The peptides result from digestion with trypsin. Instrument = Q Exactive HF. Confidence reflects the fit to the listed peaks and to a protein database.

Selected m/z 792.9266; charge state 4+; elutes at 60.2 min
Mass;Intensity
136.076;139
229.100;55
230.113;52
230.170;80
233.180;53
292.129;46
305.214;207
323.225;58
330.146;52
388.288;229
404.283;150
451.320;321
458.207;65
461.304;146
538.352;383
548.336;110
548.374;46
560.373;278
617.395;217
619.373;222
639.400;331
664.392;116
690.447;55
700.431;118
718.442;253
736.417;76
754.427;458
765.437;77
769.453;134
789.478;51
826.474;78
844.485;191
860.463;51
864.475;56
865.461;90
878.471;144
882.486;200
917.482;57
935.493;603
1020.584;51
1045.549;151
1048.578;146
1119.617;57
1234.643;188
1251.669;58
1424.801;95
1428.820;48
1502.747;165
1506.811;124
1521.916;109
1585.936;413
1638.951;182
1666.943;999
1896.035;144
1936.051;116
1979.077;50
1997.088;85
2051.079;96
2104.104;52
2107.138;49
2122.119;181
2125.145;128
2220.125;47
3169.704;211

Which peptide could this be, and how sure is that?
[TMTpro]-VGVGTC[Carbamidomethyl]GIADK[TMTpro]PMTQYQDTSK[TMTpro], probability 0.99

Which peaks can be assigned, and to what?
imm. Y 136.076
PM internal 229.100
TQ internal 230.113
QY internal 292.129
intact tag 305.214
PMT internal 330.146
b1 404.283
y1 451.320
PMTQ internal 458.207
b2 461.304
y2 538.352
DK[TMTpro] internal 548.336
b3 560.373
b4 617.395
ADK[TMTpro] internal 619.373
y3 639.400
a5 690.447
b5-H2O 700.431
b5 718.442
y4-H2O 736.417
y4 754.427
b6-H2O 860.463
y5-H2O 864.475
y5-NH3 865.461
b6 878.471
y5 882.486
b7-H2O 917.482
b7 935.493
a8 1020.584
y6 1045.549
b8 1048.578
b9 1119.617
b10 1234.643
y10 1502.747
a11 1638.951
b11 1666.943
y13-NH3 2104.104